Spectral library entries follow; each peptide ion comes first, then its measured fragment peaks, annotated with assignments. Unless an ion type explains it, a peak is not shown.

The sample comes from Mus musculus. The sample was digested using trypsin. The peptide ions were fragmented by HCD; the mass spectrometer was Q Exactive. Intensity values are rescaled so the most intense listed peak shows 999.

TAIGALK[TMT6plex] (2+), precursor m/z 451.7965
143.118 39 int(IG-28)
145.097 564 a2
157.133 133 int(AI-28)
171.112 226 int(IG)
173.092 603 b2
185.128 41 int(AI)
230.170 463 whole tag
242.150 149 int(AIG)
268.165 39 b3-18
286.175 29 b3
325.186 24 b4-18
359.248 21 y1-17
376.275 782 y1
489.359 448 y2
560.396 234 y3
617.417 999 y4
730.501 124 y5
Confidence: 98%

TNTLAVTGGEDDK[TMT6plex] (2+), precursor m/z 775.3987
198.087 115 b2-18
216.098 716 b2
230.170 999 whole tag
286.176 155 int(TLA)
299.135 614 b3-18
317.145 482 b3
376.275 875 y1
412.218 135 b4-18
483.257 132 b5-18
491.302 386 y2
606.328 195 y3
792.390 173 y5
849.414 600 y6
950.461 860 y7
1049.530 391 y8
1120.570 267 y9
Confidence: 99%

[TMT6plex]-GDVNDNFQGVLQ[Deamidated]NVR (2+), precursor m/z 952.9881
101.071 95 Q immonium
120.081 248 F immonium
158.092 106 y1-17
175.119 639 y1
186.124 102 int(VN-28)
214.118 78 int(VN)
230.170 723 whole tag
257.161 106 y2-17
259.196 83 a1
274.187 187 y2
287.191 136 b1
371.203 128 y3-17
388.230 226 y3
402.218 999 b2
473.292 76 a3
501.285 198 b3
615.329 236 b4
730.356 508 b5
786.448 116 y7
844.398 290 b6
943.987 70 precursor-18^2+
944.475 267 precursor-17^2+
963.473 86 a7
991.467 192 b7
1061.577 75 y9
1119.526 111 b8
1175.620 490 y10
1176.539 161 b9
1275.614 124 b10
1290.637 73 y11
1404.691 152 y12
1503.757 311 y13
Confidence: 98%